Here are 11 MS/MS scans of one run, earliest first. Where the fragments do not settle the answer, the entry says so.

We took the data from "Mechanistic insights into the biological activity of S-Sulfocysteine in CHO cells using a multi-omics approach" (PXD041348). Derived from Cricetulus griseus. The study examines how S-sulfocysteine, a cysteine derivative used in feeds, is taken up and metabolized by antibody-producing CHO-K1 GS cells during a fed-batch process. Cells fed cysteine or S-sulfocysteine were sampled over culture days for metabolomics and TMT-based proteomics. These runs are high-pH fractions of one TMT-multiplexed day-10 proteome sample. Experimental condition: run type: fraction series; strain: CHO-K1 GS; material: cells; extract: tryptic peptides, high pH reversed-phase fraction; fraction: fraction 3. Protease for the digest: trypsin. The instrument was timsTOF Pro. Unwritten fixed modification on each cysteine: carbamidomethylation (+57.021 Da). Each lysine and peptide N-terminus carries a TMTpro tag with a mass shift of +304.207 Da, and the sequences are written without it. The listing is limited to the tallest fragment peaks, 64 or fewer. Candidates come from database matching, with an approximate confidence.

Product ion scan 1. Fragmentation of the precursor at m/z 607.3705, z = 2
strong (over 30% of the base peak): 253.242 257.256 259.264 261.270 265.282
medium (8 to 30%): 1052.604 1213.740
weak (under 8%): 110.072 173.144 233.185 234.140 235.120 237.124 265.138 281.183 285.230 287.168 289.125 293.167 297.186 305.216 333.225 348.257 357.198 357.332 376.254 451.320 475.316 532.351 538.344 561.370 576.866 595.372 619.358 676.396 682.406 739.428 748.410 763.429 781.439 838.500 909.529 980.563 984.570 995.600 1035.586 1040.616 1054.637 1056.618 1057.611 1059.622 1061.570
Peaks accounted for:
whole tag: 305.216
a1: 348.257
b1: 376.254
y1: 451.320
b2: 475.316
b3: 532.351
y2: 538.344
y3: 595.372
b5: 676.396
y4: 682.406
y5: 739.428
b6: 763.429
y6: 838.500
precursor: 1213.740
Best candidate: AVGSGSK [highly likely, 90%]
PTMs: only the fixed ones
Precursor error: -4.8 ppm
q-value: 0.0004

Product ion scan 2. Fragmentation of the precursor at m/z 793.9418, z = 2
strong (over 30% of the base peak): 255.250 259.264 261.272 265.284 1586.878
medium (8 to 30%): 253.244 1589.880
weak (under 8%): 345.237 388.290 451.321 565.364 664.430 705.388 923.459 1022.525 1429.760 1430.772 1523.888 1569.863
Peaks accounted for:
y1: 451.321
y2: 565.364
y3: 664.430
b5: 705.388
b7: 923.459
b8: 1022.525
precursor: 1586.878
Best candidate: ASGNASMVNK [highly likely, 90%]
PTMs: only the fixed ones
Precursor error: -3.3 ppm
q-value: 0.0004

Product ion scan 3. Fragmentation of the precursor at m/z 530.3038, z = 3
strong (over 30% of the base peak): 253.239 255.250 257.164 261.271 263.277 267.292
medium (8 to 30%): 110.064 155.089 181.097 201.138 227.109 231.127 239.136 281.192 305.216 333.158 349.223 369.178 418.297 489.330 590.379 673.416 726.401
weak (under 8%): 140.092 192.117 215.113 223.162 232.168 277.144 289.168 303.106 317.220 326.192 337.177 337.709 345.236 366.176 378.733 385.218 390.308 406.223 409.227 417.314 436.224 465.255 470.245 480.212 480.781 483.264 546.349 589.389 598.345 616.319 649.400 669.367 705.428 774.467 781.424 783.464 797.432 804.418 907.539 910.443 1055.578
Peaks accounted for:
whole tag: 305.216
a1: 390.308
y4-NH3: 409.227
b1: 418.297
b2: 489.330
b3: 590.379
y7: 669.367
b4-H2O: 673.416
y8: 726.401
b5-H2O: 774.467
y9: 797.432
Best candidate: IATTTAGAATAT[Dehydrated]PR [less likely, 25%]; else IATTTAGAAT[Dehydrated]ATPR [less likely, 10%]
The fragments leave the site open.

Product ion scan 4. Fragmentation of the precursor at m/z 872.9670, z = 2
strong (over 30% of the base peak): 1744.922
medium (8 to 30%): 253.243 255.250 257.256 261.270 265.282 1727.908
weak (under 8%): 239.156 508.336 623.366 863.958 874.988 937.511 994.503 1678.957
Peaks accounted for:
y2: 508.336
y3: 623.366
precursor-H2O²⁺: 863.958
y5: 937.511
b5: 994.503
precursor: 1744.922
Best candidate: FNQNWQDGK [highly likely, 90%]
PTMs: only the fixed ones
Precursor error: +0.3 ppm
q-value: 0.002

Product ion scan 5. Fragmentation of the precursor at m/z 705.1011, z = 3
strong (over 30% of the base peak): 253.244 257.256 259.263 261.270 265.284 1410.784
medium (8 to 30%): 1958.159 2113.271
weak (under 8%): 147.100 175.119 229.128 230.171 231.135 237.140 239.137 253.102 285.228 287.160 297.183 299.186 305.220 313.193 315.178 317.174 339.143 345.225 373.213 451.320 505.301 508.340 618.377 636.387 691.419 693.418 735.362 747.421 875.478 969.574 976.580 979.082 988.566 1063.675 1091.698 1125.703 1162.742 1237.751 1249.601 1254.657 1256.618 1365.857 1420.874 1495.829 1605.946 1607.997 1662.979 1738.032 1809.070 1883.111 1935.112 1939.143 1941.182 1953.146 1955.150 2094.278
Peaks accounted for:
y1: 451.320
b2: 505.301
y2: 508.340
b3: 618.377
y4: 693.418
b4: 747.421
b5: 875.478
b6: 988.566
b7: 1420.874
b9: 1605.946
b10: 1662.979
y10: 1738.032
precursor: 2113.271
Best candidate: AELEQLKGQGK [highly likely, 90%]
PTMs: only the fixed ones
Precursor error: +4.3 ppm
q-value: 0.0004
Protein's organism: Cricetulus griseus

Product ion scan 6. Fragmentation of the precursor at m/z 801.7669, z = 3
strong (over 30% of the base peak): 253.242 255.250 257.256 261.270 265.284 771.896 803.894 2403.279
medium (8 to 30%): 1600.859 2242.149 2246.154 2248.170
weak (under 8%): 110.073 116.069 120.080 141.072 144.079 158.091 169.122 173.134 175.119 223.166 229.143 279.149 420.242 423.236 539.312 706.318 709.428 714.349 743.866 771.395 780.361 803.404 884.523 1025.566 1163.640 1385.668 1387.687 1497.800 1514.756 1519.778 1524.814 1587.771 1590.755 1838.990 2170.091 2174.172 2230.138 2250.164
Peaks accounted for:
immonium F: 120.080
y3-NH3: 709.428
y5: 884.523
b7: 1163.640
y11: 1497.800
b11: 1519.778
y14: 1838.990
precursor: 2403.279
Best candidate: MELVETRPSGDGTFQK [about even, 40%]; else PTSARHSGVNMHRPLAPDR [less likely, 15%]
More than one sequence is compatible with the scan.

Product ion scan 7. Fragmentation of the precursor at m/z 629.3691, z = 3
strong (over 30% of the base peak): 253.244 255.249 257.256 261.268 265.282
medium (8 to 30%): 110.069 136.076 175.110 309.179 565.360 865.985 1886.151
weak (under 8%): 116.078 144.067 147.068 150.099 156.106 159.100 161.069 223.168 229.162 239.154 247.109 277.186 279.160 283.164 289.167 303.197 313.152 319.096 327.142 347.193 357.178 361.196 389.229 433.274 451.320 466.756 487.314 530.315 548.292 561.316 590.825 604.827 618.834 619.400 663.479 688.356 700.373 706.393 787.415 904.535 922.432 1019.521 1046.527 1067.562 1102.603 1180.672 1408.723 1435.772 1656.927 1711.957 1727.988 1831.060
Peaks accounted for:
immonium Y: 136.076
y1: 451.320
b5²⁺: 466.756
b6²⁺: 548.292
y2: 565.360
b7²⁺: 604.827
b3-NH3: 688.356
b4-NH3: 787.415
b9: 1435.772
Best candidate: DREVQYLLNK [about even, 60%]

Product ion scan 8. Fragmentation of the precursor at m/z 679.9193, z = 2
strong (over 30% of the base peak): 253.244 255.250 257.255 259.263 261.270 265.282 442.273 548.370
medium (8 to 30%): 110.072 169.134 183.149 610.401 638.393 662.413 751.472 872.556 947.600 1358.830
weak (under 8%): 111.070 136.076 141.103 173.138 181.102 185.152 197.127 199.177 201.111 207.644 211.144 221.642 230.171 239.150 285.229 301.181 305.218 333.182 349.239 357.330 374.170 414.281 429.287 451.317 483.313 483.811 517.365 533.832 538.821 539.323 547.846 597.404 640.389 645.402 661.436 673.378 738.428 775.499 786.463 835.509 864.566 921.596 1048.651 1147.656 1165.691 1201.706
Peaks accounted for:
immonium H: 110.072
a1: 414.281
b1: 442.273
y1: 451.317
b2: 539.323
y2: 548.370
Best candidate: HPGAAAPK via the M+2 peak [about even, 60%]

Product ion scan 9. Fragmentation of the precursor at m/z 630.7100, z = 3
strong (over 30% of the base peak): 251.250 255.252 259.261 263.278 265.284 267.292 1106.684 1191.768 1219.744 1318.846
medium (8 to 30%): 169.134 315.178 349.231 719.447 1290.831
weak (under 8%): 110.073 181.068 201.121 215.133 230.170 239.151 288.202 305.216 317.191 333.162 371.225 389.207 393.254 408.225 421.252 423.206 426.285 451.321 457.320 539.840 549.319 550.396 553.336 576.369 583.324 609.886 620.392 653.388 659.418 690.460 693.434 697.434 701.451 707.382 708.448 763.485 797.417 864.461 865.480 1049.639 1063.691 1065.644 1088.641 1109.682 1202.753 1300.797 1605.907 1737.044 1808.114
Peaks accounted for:
whole tag: 305.216
b2²⁺: 426.285
b8²⁺: 708.448
b4: 1049.639
b5: 1106.684
a6: 1191.768
b6-NH3: 1202.753
b6: 1219.744
b7: 1318.846
Best candidate: KNPTGLVPVLED [highly likely, 90%]
PTMs: only the fixed ones
Precursor error: -2.0 ppm
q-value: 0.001

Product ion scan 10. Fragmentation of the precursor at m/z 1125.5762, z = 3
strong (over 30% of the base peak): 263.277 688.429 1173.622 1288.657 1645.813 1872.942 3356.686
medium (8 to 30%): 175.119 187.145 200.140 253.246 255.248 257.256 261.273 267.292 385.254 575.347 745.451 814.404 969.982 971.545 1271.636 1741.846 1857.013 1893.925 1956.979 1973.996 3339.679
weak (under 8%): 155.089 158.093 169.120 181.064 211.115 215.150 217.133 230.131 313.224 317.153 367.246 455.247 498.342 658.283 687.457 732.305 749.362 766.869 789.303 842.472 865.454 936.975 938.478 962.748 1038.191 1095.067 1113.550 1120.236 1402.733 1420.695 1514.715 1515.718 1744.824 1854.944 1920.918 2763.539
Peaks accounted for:
y1-NH3: 158.093
y1: 175.119
y3-H2O: 367.246
y3: 385.254
y4: 498.342
b3: 575.347
b4: 688.429
b5: 745.451
y7: 842.472
y15²⁺: 865.454
b7: 971.545
y10: 1173.622
b10-H2O: 1271.636
y11: 1288.657
b12-H2O: 1514.715
b12-NH3: 1515.718
b13: 1645.813
b14-H2O: 1741.846
b15-H2O: 1854.944
b15: 1872.942
b16-NH3: 1956.979
b16: 1973.996
Best candidate: NGVLGPECGTENLNLTLDPFSENTIPLR [highly likely, 90%]
PTMs: only the fixed ones
Precursor error: -2.4 ppm
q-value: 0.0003
Protein's organism: Cricetulus griseus

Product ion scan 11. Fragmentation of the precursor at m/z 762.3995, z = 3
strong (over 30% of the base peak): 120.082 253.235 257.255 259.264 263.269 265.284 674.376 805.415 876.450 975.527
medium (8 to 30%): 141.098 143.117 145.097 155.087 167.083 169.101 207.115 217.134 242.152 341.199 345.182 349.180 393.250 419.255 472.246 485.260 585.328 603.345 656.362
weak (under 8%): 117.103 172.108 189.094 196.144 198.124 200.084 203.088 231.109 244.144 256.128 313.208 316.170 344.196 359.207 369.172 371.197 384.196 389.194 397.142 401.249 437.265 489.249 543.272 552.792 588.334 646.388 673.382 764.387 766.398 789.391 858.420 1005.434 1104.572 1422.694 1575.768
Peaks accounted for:
immonium F: 120.082
int(PSA): 256.128
int(PFV): 344.196
b1: 419.255
b3-H2O: 585.328
b3: 603.345
b4-H2O: 656.362
b4: 674.376
b5: 805.415
b6: 876.450
b7: 975.527
b8: 1104.572
b11-NH3: 1422.694
Best candidate: NPSAMAVESFTATAPFVQI [about even, 50%]; else NPSAMAVESFTAATPFVQI [less likely, 10%]
The order of two neighbouring residues is in doubt.